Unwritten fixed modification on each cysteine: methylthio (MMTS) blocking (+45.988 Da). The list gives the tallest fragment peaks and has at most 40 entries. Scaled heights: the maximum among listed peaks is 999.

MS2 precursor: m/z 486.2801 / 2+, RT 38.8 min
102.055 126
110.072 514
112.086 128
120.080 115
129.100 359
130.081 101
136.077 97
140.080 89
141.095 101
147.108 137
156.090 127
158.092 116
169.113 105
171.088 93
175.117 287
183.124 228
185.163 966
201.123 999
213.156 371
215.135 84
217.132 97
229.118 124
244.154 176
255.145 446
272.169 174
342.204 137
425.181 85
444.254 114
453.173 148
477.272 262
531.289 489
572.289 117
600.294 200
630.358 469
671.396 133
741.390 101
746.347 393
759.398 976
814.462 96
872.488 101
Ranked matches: {"VIEVSTAPR": 0.99}
Elemental formula: C42H74N12O14; Precursor error: +0.9 ppm; Explained intensity: 64%; Bond coverage: 7 of 8; Observed mass: 970.546 Da; Order not shown by the fragments: T6-A7
Interpreted peaks: 102.055: imm. E, 112.086: imm. R-NH3, 158.092: y1-NH3, 175.117: y1, 185.163: a2, 201.123: internal-EV-CO, 213.156: b2, 229.118: internal-EV, 255.145: y2-NH3, 272.169: y2, 342.204: b3, 444.254: y4, 477.272: parent-H2O++, 531.289: y5, 630.358: y6, 741.390: y7-H2O, 759.398: y7, 872.488: y8

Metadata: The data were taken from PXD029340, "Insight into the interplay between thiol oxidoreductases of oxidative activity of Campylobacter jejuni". The sample was prepared from Campylobacter jejuni subsp. jejuni 81116. Conditions of this sample: strain: 81116; genome: CP000814; material: cells; extract: periplasmic proteins (osmotic shock, TCA precipitation); medium: BHI with 5% fetal bovine serum; time: 16-18 h; setting: microaerobic, 37 °C. Proteolysis: trypsin. Analysis was carried out on Q Exactive.